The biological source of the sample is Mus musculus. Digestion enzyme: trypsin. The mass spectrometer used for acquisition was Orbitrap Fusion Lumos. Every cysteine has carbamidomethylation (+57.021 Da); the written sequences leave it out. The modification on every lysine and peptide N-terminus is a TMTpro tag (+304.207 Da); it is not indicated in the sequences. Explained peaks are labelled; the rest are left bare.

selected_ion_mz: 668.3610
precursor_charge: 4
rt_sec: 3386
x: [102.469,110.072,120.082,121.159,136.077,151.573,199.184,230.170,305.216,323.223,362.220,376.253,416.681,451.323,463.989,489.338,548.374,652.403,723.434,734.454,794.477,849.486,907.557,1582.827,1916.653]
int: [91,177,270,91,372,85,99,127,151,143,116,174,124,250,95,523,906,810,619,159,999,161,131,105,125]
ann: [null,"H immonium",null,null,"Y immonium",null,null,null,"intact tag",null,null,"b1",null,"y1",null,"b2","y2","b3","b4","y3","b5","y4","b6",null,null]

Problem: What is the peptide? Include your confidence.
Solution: ALYAAILEYEQDHDWPK
How sure: confident
Alternative assignments: none close

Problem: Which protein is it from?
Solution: VPS9 domain-containing protein 1 (Vps9d1, Q8C190), residues 237 to 253.